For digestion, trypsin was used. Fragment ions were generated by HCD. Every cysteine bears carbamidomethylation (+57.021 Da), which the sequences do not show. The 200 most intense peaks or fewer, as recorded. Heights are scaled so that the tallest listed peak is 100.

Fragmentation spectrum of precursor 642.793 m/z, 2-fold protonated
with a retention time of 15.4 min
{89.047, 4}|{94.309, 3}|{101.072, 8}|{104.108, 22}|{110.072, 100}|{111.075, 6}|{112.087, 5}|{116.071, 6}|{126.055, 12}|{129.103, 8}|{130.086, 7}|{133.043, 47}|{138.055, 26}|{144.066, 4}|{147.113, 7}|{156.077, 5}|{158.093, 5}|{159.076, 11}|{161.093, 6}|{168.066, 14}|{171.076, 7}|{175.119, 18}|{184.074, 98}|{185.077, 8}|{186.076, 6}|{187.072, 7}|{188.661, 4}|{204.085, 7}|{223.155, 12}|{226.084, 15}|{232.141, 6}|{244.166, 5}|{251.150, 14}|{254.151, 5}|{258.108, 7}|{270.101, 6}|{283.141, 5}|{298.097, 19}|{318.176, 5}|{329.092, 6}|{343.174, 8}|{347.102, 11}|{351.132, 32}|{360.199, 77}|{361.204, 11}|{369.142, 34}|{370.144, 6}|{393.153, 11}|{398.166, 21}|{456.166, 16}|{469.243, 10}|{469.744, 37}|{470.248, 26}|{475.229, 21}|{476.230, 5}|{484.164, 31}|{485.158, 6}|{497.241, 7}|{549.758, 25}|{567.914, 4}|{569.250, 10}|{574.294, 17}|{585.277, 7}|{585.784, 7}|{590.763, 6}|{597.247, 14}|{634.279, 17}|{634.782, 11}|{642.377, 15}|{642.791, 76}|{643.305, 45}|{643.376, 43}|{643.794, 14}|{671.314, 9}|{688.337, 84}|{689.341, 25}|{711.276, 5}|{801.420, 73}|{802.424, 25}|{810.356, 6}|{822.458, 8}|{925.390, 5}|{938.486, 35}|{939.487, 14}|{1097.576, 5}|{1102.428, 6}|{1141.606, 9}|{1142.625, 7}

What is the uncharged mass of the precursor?
From (m/z − 1.00728) × 2 we get 1283.571 Da.

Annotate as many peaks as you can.
101.072,immonium Q
110.072,immonium H
111.075,immonium H M+1
112.087,immonium R-NH3
133.043,immonium C(cam)
158.093,y1-NH3
159.076,a2
175.119,y1
187.072,b2
223.155,int. HL-CO
232.141,y2
251.150,int. HL
270.101,int. CH-CO
298.097,int. CH
329.092,b3-H2O
343.174,y3-NH3
347.102,b3
360.199,y3
361.204,y3 M+1
456.166,a4
469.744,y8²⁺
470.248,y8²⁺ M+1
475.229,y4
476.230,y4 M+1
484.164,b4
549.758,y9²⁺
569.250,a5
574.294,y5
585.277,y10²⁺
585.784,y10²⁺ M+1
597.247,b5
634.279,p-NH3²⁺
634.782,p-NH3²⁺ M+1
642.791,p²⁺
671.314,y6-NH3
688.337,y6
689.341,y6 M+1
801.420,y7
802.424,y7 M+1
810.356,b7
925.390,b8
938.486,y8
939.487,y8 M+1

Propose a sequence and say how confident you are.
DACHLNVDQGR
Est. probability: 99%

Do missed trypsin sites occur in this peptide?
Zero missed sites.